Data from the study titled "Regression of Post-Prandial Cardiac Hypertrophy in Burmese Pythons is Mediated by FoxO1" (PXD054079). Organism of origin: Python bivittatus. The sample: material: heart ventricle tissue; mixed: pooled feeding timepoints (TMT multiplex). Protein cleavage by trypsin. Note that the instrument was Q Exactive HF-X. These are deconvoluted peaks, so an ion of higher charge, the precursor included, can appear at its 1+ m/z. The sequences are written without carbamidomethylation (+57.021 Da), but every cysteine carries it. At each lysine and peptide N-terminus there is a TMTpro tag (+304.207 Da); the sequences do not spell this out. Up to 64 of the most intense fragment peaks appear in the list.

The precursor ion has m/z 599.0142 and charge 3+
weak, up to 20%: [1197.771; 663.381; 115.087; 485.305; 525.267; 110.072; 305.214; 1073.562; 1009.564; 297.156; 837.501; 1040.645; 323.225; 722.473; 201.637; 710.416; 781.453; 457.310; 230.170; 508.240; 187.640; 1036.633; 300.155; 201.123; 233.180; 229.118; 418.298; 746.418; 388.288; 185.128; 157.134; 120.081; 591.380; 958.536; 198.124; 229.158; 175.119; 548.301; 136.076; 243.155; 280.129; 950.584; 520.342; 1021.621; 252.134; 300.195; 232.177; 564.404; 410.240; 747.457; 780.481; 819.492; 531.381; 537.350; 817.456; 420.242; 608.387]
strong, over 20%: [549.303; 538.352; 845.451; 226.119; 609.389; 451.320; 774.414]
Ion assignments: y1 +K (451.320), y2 +S (538.352), y3 +A (609.389), y4 +L (722.473), y5 +D (837.501), y6 +L (950.584), y7 +A (1021.621), b2 +PM(ox) (549.303), b4 +PQ (774.414), b5 +A (845.451), b6 +L (958.536), b7 +D (1073.562), y2-18 (520.342), y3-18 (591.380), y5-18 (819.492), b2-64 (485.305), b4-64 (710.416), b5-64 (781.453), b7-64 (1009.564), a4 (746.418), a5 (817.456), int. AL-28 (157.134), int. AL (185.128), int. PQ-28 (198.124), int. LD-28 (201.123), int. PQ (226.119), int. LD (229.118), int. PQA (297.156), int. ALD (300.155), int. PQAL (410.240), int. PQALD (525.267), intact tag (305.214)
Shortlist:
1) PM(ox)PQALDLASK (0.85)
2) P(ox)MPQALDLASK (0.15)
Modified residues: oxidation on M2
Chemical formula: C67[13C]14H137N15[15N]4O23S
Calculated monoisotopic mass: 1794.0207 Da
Error: +0.1 ppm
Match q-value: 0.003
From protein: Alpha-2-macroglobulin-like protein 1 (LOC103063139, A0A9F5J6T7)
Precursor neutral mass: 1794.021 Da
Order not shown by the fragments: P1-M2, P3-Q4